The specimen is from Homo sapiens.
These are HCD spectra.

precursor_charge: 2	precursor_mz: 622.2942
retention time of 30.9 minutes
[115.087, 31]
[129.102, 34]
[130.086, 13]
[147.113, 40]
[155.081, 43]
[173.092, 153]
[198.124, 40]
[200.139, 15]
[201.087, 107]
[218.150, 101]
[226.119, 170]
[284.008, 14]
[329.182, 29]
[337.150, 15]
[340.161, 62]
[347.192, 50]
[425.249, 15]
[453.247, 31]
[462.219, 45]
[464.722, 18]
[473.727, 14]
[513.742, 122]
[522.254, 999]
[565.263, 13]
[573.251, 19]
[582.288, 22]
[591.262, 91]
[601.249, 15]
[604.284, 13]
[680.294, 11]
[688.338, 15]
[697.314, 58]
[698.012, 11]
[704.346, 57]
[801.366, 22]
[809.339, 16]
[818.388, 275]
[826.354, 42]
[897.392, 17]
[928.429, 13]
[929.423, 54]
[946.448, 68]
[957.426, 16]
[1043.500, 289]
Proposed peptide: AEPQNIEDEAK, probability 0.99
Mods: none; Chemical formula: C51H82N14O22; Explained intensity: 92%; Bonds covered: 9 of 10; From protein: Aspartyl/asparaginyl beta-hydroxylase (ASPH, Q12797); Location: 138-148; Precursor neutral mass: 1242.574 Da; Residues the ladder does not order: A1-E2
Peak identities:
mz,ion
129.102,y1-18
130.086,y1-17
147.113,y1
173.092,a2
198.124,PQ-28 internal
200.139,y2-18
201.087,b2
218.150,y2
226.119,PQ internal
329.182,y3-18
340.161,PQN internal
347.192,y3
453.247,PQNI internal
462.219,y4
464.722,y8-18^2
473.727,y8^2
513.742,y9-17^2
522.254,y9^2
573.251,y5-18
582.288,PQNIE internal
591.262,y5
697.314,PQNIED internal
704.346,y6
801.366,y7-17
818.388,y7
897.392,b8
928.429,y8-18
929.423,y8-17
946.448,y8
1043.500,y9